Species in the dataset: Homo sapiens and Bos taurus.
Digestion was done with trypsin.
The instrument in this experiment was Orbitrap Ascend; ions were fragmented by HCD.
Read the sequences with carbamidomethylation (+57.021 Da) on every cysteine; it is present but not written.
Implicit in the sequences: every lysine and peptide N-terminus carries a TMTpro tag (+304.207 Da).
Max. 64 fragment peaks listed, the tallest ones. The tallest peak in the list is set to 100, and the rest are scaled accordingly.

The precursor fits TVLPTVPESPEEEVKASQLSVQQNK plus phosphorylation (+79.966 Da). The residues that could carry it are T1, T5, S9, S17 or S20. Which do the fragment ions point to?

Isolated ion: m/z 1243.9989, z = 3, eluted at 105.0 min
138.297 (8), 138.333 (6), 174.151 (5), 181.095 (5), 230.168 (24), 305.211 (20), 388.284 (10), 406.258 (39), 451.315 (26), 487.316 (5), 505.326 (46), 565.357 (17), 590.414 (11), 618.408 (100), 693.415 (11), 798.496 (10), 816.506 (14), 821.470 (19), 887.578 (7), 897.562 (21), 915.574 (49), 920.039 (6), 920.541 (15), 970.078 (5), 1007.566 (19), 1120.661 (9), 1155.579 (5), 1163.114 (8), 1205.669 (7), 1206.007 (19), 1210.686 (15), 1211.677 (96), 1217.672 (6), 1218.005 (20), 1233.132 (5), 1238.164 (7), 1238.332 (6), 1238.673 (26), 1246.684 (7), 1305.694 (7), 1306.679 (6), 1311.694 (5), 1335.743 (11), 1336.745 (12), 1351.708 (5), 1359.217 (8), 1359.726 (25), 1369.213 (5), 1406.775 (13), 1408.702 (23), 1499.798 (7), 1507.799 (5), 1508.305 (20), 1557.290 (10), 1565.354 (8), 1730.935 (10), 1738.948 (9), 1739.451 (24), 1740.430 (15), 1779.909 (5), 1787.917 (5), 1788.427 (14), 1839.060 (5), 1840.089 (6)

The modified residue is S9: TVLPTVPES[Phospho]PEEEVKASQLSVQQNK. For b5 at 816.506 and b6 at 915.574, S9 gives a match and placement on T5 gives none. What is seen for b2 at 505.326, b3 at 618.408 and b6 at 915.574 fits S9 and does not fit T1. The site that agrees with y11++ at 920.039, y9 at 1335.743 and y10 at 1406.775 is S9 and not S17.

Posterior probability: 99%
Peak assignments:
  451.315 y1
  565.357 y2
  693.415 y3
  821.470 y4
  920.541 y5
  1007.566 y6
  1120.661 y7
  1335.743 y9
  1406.775 y10
  1839.060 y11
  920.039 y11++
  406.258 b1
  505.326 b2
  618.408 b3
  816.506 b5
  915.574 b6
  1359.217 y19-H3PO4++
  1507.799 y22-H3PO4++
  487.316 b2-H2O
  798.496 b5-H2O
  897.562 b6-H2O
  1210.686 b9-H3PO4
  1233.132 b17-NH3++
  590.414 a3
  887.578 a6
  305.211 whole tag
  1336.745 y9 M+1
  1359.726 y19-H3PO4++ M+1